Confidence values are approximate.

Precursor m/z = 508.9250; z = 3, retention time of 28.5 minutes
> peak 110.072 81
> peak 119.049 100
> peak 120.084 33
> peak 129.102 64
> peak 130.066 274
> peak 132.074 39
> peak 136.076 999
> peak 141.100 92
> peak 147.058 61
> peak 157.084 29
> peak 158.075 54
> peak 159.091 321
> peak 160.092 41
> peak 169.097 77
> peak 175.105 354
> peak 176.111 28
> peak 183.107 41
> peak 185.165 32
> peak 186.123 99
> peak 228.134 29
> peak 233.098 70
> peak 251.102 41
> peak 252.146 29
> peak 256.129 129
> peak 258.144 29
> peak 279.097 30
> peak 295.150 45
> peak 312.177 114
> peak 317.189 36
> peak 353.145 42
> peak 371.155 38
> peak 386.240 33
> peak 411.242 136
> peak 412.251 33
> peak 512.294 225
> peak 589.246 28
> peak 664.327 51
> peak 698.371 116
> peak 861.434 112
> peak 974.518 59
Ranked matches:
1) [+57.0215]-YDSKIYWTVHR | possible
2) YDSK[+57.0215]IYWTVHR | unlikely
Positional isomers that this scan does not fully resolve.
Neutral mass: 1523.753 Da
Fragment annotation, taking the likeliest candidate: y2 = 312.177 | y3 = 411.242 | y4 = 512.294 | y5 = 698.371 | y6 = 861.434 | y7 = 974.518 | b5 = 664.327 | y2-NH3 = 295.150 | H immonium = 110.072 | Y immonium = 136.076 | W immonium = 159.091

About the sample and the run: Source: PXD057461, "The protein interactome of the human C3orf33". Organism(s): Homo sapiens. The study maps the protein interaction partners of the poorly characterised human protein C3orf33. U2OS cells stably expressing C3orf33 with an N-terminal or C-terminal 3xFlag tag were used for anti-Flag affinity purification followed by mass spectrometry. The sample: strain: U2OS; material: cells; genotype: stable expression of 3xFlag-tagged C3orf33; treatment: anti-Flag affinity purification; medium: DMEM high glucose with 10% FBS; extract: anti-Flag bead eluate (3xFlag peptide competition). The proteins were cleaved with trypsin. The measurements were made on Q Exactive.